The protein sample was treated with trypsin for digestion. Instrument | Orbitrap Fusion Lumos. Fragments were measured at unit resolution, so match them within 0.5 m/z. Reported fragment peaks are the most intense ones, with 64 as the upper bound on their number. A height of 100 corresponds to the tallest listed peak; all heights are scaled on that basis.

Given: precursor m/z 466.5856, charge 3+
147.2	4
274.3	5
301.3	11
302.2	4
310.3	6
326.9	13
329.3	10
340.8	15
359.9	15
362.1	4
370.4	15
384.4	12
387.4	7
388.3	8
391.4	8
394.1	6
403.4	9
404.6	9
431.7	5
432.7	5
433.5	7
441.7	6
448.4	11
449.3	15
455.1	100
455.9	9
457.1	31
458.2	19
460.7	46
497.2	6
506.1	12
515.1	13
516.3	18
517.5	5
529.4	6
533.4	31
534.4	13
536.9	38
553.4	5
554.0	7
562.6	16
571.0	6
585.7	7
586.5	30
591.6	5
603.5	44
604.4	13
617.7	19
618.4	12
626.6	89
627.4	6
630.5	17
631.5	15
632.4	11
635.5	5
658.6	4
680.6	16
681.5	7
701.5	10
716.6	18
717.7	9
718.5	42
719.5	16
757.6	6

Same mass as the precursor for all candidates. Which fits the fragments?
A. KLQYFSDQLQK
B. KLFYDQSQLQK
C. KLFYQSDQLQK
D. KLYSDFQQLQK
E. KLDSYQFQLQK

(A)

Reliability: almost certain
What each peak is: 147.2 -> y1, 388.3 -> y3, 718.5 -> y6, 359.9 -> y6(2+), 515.1 -> y8(2+), 635.5 -> y10(2+), 370.4 -> b3, 533.4 -> b4, 680.6 -> b5, 340.8 -> b5(2+), 384.4 -> b6(2+), 562.6 -> b9(2+), 626.6 -> b10(2+), 617.7 -> b10-H2O(2+), 506.1 -> b8(2+) or y8-H2O(2+), 516.3 -> y4 or b4-NH3, 460.7 -> prec-H2O(3+), 534.4 -> b4 iso1, 681.5 -> b5 iso1, 719.5 -> y6 iso1